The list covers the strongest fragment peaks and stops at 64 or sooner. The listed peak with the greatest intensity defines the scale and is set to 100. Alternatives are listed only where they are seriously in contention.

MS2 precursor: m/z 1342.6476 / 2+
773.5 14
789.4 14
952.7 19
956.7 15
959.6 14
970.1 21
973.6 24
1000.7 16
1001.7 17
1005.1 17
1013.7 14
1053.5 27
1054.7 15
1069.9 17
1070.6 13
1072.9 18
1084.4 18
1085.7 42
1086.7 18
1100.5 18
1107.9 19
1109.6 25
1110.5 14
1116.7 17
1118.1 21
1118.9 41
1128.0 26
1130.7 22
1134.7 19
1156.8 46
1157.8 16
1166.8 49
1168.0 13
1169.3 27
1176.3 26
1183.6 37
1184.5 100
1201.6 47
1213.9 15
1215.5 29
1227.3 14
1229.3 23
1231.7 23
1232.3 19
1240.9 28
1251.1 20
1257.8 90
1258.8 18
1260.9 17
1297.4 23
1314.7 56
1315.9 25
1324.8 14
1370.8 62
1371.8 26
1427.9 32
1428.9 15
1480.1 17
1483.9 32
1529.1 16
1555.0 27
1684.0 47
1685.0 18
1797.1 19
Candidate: VEISDESQIEALLTAEKYSEMIGE
Conf.: low, 50%
Also possible: VEISDESQLEALLTAEKYSEMIGE [low, 50%]
The I/L forms fit the peaks equally well.
Assignments, taking the likeliest candidate:
| m/z | ion |
|---|---|
| 1184.5 | b21^2 or b11-17 |
| 1257.8 | y11 |
| 1370.8 | y12 |
| 1314.7 | b12 |
| 1684.0 | y15 |
| 1201.6 | b11 |
| 1156.8 | y10 |
| 1085.7 | y9 |
| 1118.9 | b20^2 |
| 1183.6 | b11-18 |
| 1427.9 | b13 |
| 1483.9 | y13 |
| 1555.0 | y14 |
| 1371.8 | y12 13C |
| 1315.9 | b12 13C |
| 973.6 | a9 |
| 1130.7 | b10 |
| 1797.1 | y16 |
| 1086.7 | y9 13C |
| 1258.8 | y11 13C |
| 1685.0 | y15 13C |
| 1001.7 | b9 |
| 1157.8 | y10 13C |
| 1529.1 | b14 |
| 956.7 | y8 |
| 1428.9 | b13 13C |

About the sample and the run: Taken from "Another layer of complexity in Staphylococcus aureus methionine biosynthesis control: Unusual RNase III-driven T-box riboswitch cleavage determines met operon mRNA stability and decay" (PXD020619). Organism of origin: Staphylococcus aureus subsp. aureus str. Newman. Sample conditions: strain: Newman; material: cells; medium: chemically defined medium without methionine; treatment: methionine addition after methionine deprivation; dose: 10 mM methionine; time: 60 min after methionine addition; method: Orbitrap Elite, label-free. Proteins were proteolysed with trypsin. Fragmentation mode: CID. Low-resolution MS/MS; allow 0.5 m/z on fragment masses.